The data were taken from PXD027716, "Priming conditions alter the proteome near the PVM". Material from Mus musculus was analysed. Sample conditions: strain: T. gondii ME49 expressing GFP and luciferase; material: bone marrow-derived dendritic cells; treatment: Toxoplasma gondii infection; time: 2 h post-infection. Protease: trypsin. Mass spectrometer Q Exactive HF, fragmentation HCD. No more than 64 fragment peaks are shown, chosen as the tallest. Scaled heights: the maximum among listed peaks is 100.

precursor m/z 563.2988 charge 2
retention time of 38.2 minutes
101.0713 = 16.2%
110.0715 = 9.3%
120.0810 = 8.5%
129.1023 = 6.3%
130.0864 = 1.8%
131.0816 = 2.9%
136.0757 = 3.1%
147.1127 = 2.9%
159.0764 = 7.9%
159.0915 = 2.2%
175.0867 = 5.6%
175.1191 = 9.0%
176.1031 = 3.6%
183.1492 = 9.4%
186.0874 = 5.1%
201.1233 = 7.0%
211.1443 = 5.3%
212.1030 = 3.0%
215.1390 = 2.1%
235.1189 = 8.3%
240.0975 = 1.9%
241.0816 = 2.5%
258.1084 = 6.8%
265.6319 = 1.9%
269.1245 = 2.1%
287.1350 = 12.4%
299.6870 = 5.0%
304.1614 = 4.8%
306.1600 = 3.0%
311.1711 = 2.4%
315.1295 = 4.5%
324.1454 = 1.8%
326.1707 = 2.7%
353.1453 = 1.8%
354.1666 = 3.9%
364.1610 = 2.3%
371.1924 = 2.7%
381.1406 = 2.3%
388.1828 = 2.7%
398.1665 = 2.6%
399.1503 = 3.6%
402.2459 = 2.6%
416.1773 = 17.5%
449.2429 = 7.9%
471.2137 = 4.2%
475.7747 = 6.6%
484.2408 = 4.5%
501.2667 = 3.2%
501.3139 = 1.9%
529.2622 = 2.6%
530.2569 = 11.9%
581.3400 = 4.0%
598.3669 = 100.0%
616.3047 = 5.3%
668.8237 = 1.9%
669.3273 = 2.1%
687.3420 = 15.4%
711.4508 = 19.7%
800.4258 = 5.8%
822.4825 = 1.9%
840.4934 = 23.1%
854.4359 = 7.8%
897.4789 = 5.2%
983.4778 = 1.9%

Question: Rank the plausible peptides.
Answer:
1. DLPLATENPR (confidence 0.99)

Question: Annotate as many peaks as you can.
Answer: y6+ 687.3420, y1+ 175.1191, y8++ 449.2429, a2+ 201.1233, y7+ 800.4258, y5+ 616.3047, y8+ 897.4789, b3+ 326.1707, y6-H2O+ 669.3273
Looks chimeric with: TGQEIPVNLR (2+, m/z 563.81): b2+ 159.0764, b3+ 287.1350, y3+ 402.2459, b4+ 416.1773, y4+ 501.3139, b5+ 529.2622, y5+ 598.3669, y6+ 711.4508, y7+ 840.4934